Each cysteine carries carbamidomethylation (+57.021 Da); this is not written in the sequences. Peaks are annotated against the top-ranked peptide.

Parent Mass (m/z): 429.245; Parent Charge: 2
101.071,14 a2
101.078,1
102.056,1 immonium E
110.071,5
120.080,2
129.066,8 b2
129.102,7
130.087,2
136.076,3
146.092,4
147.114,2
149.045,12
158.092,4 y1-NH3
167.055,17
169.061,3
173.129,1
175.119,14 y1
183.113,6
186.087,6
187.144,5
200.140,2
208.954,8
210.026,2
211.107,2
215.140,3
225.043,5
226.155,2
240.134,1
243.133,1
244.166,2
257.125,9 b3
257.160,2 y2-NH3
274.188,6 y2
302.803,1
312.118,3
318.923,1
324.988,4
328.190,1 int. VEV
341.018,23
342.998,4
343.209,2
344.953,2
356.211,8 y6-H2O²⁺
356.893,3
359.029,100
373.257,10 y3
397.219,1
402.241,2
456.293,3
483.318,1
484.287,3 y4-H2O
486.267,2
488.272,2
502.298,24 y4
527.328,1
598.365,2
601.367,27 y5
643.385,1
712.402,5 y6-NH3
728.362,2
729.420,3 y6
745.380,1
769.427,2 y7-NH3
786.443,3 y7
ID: AGQVEVVR
Match confidence: almost certain, 99%
Modifications: none; Chemical formula: C36H64N12O12; Explained intensity: 35%; Bonds covered: 7 of 7; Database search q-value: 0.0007

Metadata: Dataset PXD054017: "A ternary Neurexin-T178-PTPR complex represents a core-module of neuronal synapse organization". The study's record names Mus musculus and Rattus norvegicus. Digestion of the proteins employed trypsin.